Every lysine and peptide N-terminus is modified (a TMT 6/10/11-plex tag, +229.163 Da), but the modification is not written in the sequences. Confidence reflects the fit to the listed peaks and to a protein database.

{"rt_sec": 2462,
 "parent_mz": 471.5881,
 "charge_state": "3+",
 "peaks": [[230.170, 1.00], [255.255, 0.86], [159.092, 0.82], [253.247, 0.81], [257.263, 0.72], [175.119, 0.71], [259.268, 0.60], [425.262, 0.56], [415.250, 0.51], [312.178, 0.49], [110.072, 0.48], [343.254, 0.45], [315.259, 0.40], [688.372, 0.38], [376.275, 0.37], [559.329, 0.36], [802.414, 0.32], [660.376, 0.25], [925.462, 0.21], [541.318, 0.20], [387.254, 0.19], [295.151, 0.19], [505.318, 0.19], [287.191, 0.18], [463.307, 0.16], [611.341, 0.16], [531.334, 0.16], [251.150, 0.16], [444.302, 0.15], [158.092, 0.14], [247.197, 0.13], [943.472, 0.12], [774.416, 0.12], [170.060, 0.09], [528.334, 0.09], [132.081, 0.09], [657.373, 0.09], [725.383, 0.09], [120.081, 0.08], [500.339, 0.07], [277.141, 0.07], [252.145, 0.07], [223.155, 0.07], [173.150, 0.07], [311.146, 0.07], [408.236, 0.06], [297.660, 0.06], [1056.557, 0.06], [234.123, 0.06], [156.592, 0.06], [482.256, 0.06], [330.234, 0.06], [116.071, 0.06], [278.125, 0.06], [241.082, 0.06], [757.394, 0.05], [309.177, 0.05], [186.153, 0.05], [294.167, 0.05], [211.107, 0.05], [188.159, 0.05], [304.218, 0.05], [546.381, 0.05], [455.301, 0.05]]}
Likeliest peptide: IESENWLHR (confidence 0.99)
Mods: only the fixed ones; Elemental formula: C60[13C]4H98N17[15N]O18; Calculated monoisotopic mass: 1411.7411 Da; Precursor mass error: +1.0 ppm; Matched intensity: 54%; Cleavages seen: 7 of 8; Protein match: isopentenyl-diphosphate Delta-isomerase (KIW84_033422, A0A9D4Y0M5); Position in protein: 116-124; Order not fixed by the main ion series: E2-S3
Assigned peaks: immonium H at 110.072, y2 2+ at 156.592, y1-NH3 at 158.092, immonium W at 159.092, y1 at 175.119, LH-CO internal at 223.155, intact tag at 230.170, LH internal at 251.150, y2-H2O at 294.167, y2-NH3 at 295.151, y4-NH3 2+ at 297.660, y2 at 312.178, a1 at 315.259, b1 at 343.254, y3-NH3 at 408.236, y3 at 425.262, a2 at 444.302, a3 at 531.334, b3-H2O at 541.318, b3 at 559.329, y4 at 611.341, a4 at 660.376, b4 at 688.372, y5 at 725.383, a5 at 774.416, b5 at 802.414

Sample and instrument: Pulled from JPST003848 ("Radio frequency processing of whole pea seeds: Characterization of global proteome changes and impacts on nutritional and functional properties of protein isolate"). The sample was taken from Lathyrus oleraceus subsp. oleraceus. Conditions of this sample: material: seed protein isolate. Enzymatic digestion was performed using trypsin. The spectra were recorded on Q Exactive.